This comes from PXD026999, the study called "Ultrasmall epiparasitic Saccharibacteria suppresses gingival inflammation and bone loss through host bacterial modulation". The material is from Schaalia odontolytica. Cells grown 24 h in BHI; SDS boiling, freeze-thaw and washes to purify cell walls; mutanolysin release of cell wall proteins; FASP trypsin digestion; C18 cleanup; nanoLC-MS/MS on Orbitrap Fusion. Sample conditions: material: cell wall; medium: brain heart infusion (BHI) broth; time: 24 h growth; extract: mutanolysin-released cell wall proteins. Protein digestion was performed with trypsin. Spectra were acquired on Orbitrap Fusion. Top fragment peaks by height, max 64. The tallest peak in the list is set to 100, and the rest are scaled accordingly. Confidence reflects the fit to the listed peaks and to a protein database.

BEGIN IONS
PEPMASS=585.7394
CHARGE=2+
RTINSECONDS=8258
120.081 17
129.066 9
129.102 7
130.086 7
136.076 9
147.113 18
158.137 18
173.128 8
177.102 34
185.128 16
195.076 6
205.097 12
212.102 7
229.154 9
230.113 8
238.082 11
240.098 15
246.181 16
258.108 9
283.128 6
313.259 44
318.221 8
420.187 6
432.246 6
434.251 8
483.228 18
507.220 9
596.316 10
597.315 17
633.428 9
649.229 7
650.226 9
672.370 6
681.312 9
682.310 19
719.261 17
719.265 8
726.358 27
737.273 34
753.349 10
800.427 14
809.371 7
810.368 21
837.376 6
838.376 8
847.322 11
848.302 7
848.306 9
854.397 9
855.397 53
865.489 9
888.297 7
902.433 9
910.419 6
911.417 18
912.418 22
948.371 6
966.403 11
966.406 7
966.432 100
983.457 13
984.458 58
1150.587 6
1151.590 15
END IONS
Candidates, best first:
* GFTQDDSHTY: 90%
Mods: none | Precursor mass error: +1.5 ppm | Bond coverage: 5 of 9 | Protein: Threonine--tRNA ligase (thrS, A0A0V8RQW8) | Residues whose order the peaks leave open: G1-F2, T3-Q4, T9-Y10
Fragment matches: y2 +TY (283.128), y3 +H (420.187), y4 +S (507.220), y6 +DD (737.273), b2 +GF (205.097), y6-H2O (719.265), y7-H2O (847.322), y7-NH3 (848.306), y8-H2O (948.371), a2 (177.102), imm(F) (120.081), imm(Y) (136.076)